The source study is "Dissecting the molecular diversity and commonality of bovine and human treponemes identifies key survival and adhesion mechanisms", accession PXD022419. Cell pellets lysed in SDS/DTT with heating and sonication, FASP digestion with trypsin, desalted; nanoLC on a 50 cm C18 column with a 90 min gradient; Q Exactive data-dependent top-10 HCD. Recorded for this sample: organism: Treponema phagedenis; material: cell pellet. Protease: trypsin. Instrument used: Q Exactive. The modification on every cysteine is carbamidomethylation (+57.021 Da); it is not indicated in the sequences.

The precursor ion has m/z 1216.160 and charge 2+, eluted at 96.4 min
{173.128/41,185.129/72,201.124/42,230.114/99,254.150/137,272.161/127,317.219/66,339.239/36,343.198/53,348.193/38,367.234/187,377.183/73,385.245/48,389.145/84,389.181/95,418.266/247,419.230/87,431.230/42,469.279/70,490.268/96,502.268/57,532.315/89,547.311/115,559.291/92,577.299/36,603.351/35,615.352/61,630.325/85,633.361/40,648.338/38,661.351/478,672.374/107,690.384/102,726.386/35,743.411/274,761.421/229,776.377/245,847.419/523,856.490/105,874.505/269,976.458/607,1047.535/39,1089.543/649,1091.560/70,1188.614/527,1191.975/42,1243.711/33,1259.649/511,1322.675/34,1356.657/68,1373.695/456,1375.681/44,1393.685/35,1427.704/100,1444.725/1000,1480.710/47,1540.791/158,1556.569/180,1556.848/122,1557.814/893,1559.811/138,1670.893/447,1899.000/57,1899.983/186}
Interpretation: AISLFTQIIANAVIEADNETGLK, 0.99
Mods: none; Monoisotopic mass: 2430.3006 Da; Intensity explained: 85%; Backbone bonds with an ion: 19 of 22; Observed mass: 2430.305 Da
Labelled peaks:
m/z 173.13: internal IS-CO
m/z 185.13: b2
m/z 201.12: internal IS
m/z 230.11: internal TQ
m/z 254.15: b3-H2O
m/z 272.16: b3
m/z 317.22: y3
m/z 343.20: internal TQI
m/z 348.19: internal SLF
m/z 367.23: b4-H2O
m/z 377.18: internal FTQ
m/z 385.25: b4
m/z 418.27: y4
m/z 490.27: internal LFTQ
m/z 532.32: b5
m/z 547.31: y5
m/z 615.35: b6-H2O
m/z 630.33: y12 2+
m/z 633.36: b6
m/z 661.35: y6
m/z 743.41: b7-H2O
m/z 761.42: b7
m/z 776.38: y7
m/z 847.42: y8
m/z 856.49: b8-H2O
m/z 874.51: b8
m/z 976.46: y9
m/z 1089.54: y10
m/z 1188.61: y11
m/z 1243.71: b12
m/z 1259.65: y12
m/z 1356.66: y13-NH3
m/z 1373.70: y13
m/z 1427.70: y14-NH3
m/z 1444.73: y14
m/z 1540.79: y15-NH3
m/z 1557.81: y15
m/z 1670.89: y16
m/z 1899.98: y18